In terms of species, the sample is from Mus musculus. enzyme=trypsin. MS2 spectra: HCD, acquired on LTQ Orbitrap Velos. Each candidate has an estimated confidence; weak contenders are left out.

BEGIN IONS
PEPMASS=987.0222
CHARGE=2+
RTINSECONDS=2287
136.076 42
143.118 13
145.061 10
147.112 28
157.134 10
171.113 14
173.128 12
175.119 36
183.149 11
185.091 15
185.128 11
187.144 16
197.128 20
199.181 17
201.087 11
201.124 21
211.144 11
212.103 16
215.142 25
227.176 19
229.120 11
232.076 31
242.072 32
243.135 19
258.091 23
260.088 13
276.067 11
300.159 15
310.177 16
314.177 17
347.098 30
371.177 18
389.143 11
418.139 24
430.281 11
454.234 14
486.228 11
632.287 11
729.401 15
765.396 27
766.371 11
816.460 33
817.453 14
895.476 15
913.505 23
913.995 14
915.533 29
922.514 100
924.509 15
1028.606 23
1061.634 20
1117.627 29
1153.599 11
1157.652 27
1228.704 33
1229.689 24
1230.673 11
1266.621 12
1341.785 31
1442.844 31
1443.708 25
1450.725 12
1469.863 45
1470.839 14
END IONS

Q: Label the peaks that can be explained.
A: {"y1+": 175.119, "b2+": 232.076, "internal ADI": 300.159, "y3-NH3+": 314.177, "b4+": 418.139, "y4+": 430.281, "y8+": 816.460, "y9+": 915.533, "y10+": 1028.606, "y11+": 1157.652, "y12+": 1228.704, "y13+": 1341.785, "y14+": 1442.844}

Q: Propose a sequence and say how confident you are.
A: {"AC[Carbamidomethyl]ADITLAELVSGLEVVGR": "high, 99%"}

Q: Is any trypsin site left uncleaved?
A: None were missed.

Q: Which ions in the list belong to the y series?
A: y1, y4, y8, y9, y10, y11, y12, y13 and y14.

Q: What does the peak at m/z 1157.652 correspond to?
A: The m/z 1157.652 peak is y11+, meaning the last 11 residues (ELVSGLEVVGR), charge 1+.

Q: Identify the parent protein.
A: Guanine nucleotide-binding protein G(I)/G(S)/G(T) subunit beta-3 (Gnb3, Q61011), residues 24 to 42.